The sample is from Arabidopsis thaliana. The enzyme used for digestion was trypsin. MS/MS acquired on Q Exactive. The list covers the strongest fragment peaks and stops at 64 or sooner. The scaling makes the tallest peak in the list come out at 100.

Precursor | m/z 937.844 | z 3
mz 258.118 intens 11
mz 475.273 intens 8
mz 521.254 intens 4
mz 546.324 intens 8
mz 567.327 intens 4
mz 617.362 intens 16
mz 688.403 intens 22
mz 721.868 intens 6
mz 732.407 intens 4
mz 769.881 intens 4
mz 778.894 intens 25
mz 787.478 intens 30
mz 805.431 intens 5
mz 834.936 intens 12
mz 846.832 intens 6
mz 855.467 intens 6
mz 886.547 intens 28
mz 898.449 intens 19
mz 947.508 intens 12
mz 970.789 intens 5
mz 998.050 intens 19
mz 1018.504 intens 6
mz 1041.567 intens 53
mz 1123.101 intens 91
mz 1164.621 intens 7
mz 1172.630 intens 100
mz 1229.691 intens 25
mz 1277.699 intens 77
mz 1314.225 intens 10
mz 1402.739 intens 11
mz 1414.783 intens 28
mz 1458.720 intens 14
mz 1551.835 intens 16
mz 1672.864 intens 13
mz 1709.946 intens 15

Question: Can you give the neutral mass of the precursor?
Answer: Mass (neutral) 2810.510 Da, computed as (m/z − 1.00728) × 3.

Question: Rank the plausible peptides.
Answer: WAPIVYSTAITGHSVDNIVVAAATVQK (99%)

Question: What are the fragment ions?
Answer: 546.324 is y5, 567.327 is b5, 617.362 is y6, 688.403 is y7, 787.478 is y8, 855.467 is y17 2+, 886.547 is y9, 898.449 is b17-NH3 2+, 947.508 is y19 2+, 998.050 is y20 2+, 1041.567 is y21 2+, 1123.101 is y22 2+, 1172.630 is y23 2+, 1277.699 is y25 2+, 1414.783 is y14, 1551.835 is y15, 1709.946 is y17

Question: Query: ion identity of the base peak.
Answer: The signal at m/z 1172.630 is annotated y23 2+: the last 23 residues (VYSTAITGHSVDNIVVAAATVQK), charge 2+.